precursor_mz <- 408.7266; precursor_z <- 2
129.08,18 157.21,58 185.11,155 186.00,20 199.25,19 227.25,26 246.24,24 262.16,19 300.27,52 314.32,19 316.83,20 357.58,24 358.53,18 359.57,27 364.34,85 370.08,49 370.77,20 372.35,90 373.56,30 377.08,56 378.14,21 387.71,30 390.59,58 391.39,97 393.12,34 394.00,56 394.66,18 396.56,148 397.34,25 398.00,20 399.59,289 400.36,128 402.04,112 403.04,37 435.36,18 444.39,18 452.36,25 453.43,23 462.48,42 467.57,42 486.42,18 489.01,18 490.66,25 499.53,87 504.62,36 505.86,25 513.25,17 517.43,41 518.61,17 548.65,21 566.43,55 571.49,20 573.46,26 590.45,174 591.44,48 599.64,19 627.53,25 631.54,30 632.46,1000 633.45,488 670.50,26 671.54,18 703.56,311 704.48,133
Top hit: LADDGVVK
Estimated confidence: 0.99
Chemical formula: C35H61N9O13; Theoretical neutral mass: 815.4389 Da; Precursor mass error: -0.3 ppm; Source protein: DUF952 domain-containing protein (SELMODRAFT_38720, D8SCL0); Taxon: Selaginella moellendorffii; Precursor neutral mass: 815.439 Da; Order not fixed by the main ion series: D4-V6
Assigned peaks:
129.08,18[?] 157.21,58[a2] 185.11,155[b2] 186.00,20[?] 199.25,19[?] 227.25,26[?] 246.24,24[y2] 262.16,19[?] 300.27,52[b3] 314.32,19[?] 316.83,20[?] 357.58,24[?] 358.53,18[?] 359.57,27[?] 364.34,85[?] 370.08,49[?] 370.77,20[?] 372.35,90[?] 373.56,30[?] 377.08,56[?] 378.14,21[?] 387.71,30[?] 390.59,58[?] 391.39,97[?] 393.12,34[?] 394.00,56[?] 394.66,18[?] 396.56,148[?] 397.34,25[?] 398.00,20[?] 399.59,289[p-H2O^2] 400.36,128[?] 402.04,112[?] 403.04,37[?] 435.36,18[?] 444.39,18[?] 452.36,25[?] 453.43,23[?] 462.48,42[?] 467.57,42[?] 486.42,18[?] 489.01,18[?] 490.66,25[?] 499.53,87[y5-H2O] 504.62,36[?] 505.86,25[?] 513.25,17[?] 517.43,41[y5] 518.61,17[y5 13C] 548.65,21[?] 566.43,55[?] 571.49,20[?] 573.46,26[?] 590.45,174[?] 591.44,48[?] 599.64,19[?] 627.53,25[?] 631.54,30[?] 632.46,1000[y6] 633.45,488[y6 13C] 670.50,26[b7] 671.54,18[?] 703.56,311[y7] 704.48,133[y7 13C]

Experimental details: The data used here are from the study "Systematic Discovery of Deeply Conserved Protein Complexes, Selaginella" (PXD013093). The sample under study is from Selaginella moellendorffii. Recorded for this sample: run type: fraction series; material: green tissue; extract: native protein extract, size exclusion chromatography; fraction: SEC fraction 30. Proteolytic enzyme: trypsin. Spectra from Orbitrap Fusion Lumos. Fragment m/z values are accurate only to about 0.5.